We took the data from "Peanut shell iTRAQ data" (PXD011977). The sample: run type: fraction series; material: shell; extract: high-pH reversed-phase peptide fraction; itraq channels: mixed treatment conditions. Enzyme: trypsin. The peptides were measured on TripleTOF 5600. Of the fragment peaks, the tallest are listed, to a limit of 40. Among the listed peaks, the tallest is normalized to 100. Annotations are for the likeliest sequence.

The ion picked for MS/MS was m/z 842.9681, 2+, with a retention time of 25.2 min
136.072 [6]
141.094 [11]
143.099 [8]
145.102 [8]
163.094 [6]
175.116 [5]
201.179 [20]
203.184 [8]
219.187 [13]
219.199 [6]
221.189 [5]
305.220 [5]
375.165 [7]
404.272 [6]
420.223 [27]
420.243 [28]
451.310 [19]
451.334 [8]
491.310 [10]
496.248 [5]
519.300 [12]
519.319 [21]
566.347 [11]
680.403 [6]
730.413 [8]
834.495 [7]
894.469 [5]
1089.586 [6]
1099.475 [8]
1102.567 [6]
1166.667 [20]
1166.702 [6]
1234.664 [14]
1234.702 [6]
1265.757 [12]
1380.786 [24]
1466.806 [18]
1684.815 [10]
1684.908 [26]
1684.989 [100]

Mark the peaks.
451.310 y1 +K(itraq8)
566.347 y2 +D
1166.667 y7
1265.757 y8 +V
420.243 b1 +(itraq8)-D
519.300 b2 +V
730.413 b4 +PN
1234.664 b8
491.310 a2
1684.989 p
375.165 internal PNY

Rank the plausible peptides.
(itraq8)-DVPNYLLDK(itraq8)
Assignment confidence: highly likely, 95%
Not ruled out: n/a

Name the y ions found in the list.
y1, y2, y7 and y8.

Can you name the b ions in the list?
b1, b2, b4 and b8.

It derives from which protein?
RNA helicase (Ahy_B06g079787, A0A444YG69), residues 529 to 537 (shared; other genes: 2).

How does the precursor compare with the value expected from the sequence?
m/z (calc) = 842.9901; error = -26.1 ppm.